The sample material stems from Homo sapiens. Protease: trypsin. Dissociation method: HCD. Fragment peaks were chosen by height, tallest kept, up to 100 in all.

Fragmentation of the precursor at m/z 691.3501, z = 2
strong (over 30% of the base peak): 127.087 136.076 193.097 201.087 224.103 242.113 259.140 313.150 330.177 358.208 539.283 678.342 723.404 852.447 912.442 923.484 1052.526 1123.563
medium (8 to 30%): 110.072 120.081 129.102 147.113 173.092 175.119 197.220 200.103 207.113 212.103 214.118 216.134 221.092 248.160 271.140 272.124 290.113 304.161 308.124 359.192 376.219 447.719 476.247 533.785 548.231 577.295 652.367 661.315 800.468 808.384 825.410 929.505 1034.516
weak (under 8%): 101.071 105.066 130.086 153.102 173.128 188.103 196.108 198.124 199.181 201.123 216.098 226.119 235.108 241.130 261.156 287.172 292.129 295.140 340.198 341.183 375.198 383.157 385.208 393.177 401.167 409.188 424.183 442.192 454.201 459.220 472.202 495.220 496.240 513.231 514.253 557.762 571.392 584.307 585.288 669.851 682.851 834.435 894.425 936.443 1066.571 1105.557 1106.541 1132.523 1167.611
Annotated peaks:
- 147.11: y1 +K
- 248.16: y2 +T
- 376.22: y3 +Q
- 539.28: y4 +Y
- 652.37: y5 +L
- 723.40: y6 +A
- 852.45: y7 +E
- 923.48: y8 +A
- 1052.53: y9 +E
- 1123.56: y10 +A
- 259.14: b2 +[+43.0058]-SK
- 330.18: b3 +A
- 459.22: b4 +E
- 129.10: y1-18
- 130.09: y1-17
- 358.21: y3-18
- 359.19: y3-17
- 834.44: y7-18
- 1034.52: y9-18
- 1105.56: y10-18
- 1106.54: y10-17
- 241.13: b2-18
- 242.11: b2-17
- 313.15: b3-17
- 442.19: b4-17
- 513.23: b5-17
- 825.41: b8-18
- 173.09: int AE-28
- 201.09: int AE
- 272.12: int AEA
- 292.13: int YQ
- 385.21: int AEAL
- 393.18: int YQT
- 401.17: int AEAE
- 476.25: int ALYQ
- 101.07: immonium Q
- 136.08: immonium Y
First choice: [+43.0058]-SKAEAEALYQTK
Posterior probability: 98%
Close rivals: none
Modifications: carbamylation on the N-terminus; Molecular formula: C59H96N16O22; Calculated mass: 1380.6885 Da; Backbone bonds with an ion: 10 of 11; Measured neutral mass: 1380.686 Da